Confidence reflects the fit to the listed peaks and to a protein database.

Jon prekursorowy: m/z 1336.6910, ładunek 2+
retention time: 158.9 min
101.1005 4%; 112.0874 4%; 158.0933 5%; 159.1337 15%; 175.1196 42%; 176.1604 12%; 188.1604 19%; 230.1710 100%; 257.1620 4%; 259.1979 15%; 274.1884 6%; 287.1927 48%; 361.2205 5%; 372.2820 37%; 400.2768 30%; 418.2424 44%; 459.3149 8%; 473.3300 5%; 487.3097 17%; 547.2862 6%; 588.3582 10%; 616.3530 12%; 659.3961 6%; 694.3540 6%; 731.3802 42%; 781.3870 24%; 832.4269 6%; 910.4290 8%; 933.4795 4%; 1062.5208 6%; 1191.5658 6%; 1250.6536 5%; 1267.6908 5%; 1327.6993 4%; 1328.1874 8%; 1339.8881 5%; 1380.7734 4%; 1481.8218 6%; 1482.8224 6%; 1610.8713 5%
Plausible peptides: {"[+229.1629]-GLSEDTTEETLK[+229.1629]ESFEGSVR": "99%"}
PTMs: a TMT 6/10/11-plex tag on the N-terminus and a TMT 6/10/11-plex tag on K12
Calculated mass: 2671.3594 Da
Precursor error: +3.0 ppm
Backbone bonds with an ion: 19 of 19
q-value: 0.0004
From protein: Nucleolin (Ncl, P09405)
Residues whose order the peaks leave open: none
Explained peaks: 175.1196: y1; 274.1884: y2; 361.2205: y3; 418.2424: y4; 547.2862: y5; 694.3540: y6; 781.3870: y7; 910.4290: y8; 1267.6908: y9; 1380.7734: y10; 1481.8218: y11; 1610.8713: y12; 287.1927: b1; 400.2768: b2; 487.3097: b3; 616.3530: b4; 731.3802: b5; 832.4269: b6; 933.4795: b7; 1062.5208: b8; 1191.5658: b9; 158.0933: y1-NH3; 257.1620: y2-NH3; 1250.6536: y9-NH3; 259.1979: a1; 372.2820: a2; 459.3149: a3; 588.3582: a4; 1328.1874: prec-NH3^2; 112.0874: immonium R-NH3; 230.1710: whole tag; 1482.8224: y11+i

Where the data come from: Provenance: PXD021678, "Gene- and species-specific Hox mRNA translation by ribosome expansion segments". Source species: Mus musculus. Sample details: strain: C3H/10T1/2; material: cell lysate; extract: 4xS1m aptamer RNA pulldown, RNase A eluate. Digestion: trypsin. Acquired on LTQ Orbitrap Elite with HCD.